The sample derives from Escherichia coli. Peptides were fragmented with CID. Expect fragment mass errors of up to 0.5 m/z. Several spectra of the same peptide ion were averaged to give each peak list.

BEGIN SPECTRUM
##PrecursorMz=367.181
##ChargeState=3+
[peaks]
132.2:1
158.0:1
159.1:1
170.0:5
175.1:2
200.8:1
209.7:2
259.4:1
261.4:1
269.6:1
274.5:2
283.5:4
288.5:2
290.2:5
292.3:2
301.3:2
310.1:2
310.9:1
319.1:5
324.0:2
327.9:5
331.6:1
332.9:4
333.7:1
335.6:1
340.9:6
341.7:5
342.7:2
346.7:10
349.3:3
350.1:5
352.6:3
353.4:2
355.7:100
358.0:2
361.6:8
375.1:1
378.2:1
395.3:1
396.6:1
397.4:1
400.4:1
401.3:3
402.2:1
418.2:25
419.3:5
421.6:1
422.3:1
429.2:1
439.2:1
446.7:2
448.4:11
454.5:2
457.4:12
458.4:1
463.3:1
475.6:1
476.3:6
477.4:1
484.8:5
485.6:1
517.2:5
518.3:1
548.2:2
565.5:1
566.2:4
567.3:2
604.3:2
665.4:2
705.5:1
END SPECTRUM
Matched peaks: 175.1 = y_1 | 290.2 = y_2 | 418.2 = y_3 | 419.3 = y_3 M+1 | 448.4 = y_8-H2O++ | 457.4 = y_8++ | 517.2 = y_4 | 518.3 = y_4 M+1
Best hit: WAHTSVQDR (99%)
PTMs: none | Intensity explained: 21% | Cleavages seen: 5 of 8 | Protein: Aldehyde dehydrogenase B (aldB, P37685) | Residues: 78-86 | Order taken from the database: A2-S5